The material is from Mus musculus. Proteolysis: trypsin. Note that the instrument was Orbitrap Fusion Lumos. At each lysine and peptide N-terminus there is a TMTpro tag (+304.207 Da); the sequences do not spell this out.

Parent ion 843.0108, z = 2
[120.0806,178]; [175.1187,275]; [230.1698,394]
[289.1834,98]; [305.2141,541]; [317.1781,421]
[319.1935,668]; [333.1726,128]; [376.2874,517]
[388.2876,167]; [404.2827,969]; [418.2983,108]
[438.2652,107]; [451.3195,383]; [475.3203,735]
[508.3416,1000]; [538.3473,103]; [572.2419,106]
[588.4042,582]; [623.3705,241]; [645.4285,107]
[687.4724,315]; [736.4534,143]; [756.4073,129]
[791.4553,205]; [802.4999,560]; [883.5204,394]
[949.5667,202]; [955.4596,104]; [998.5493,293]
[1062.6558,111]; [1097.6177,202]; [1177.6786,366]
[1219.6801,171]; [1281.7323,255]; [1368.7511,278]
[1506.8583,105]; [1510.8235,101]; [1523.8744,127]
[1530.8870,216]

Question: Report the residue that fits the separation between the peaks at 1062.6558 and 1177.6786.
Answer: The spacing comes out at 115.0228. That corresponds to aspartate (D), residue mass 115.0269.

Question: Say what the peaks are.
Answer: y1 +K at 451.32, y2 +G at 508.34, y3 +D at 623.37, y4 +L at 736.45, y5 +F at 883.52, y6 +D at 998.55, y7 +V at 1097.62, y9 +AL at 1281.73, b1 +V at 404.28, b2 +A at 475.32, b3 +L at 588.40, b4 +V at 687.47, b5 +D at 802.50, b6 +F at 949.57, b7 +L at 1062.66, b8 +D at 1177.68, a1 at 376.29, immonium F at 120.08, intact tag at 305.21

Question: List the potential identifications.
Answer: VALVDFLDGK - 0.99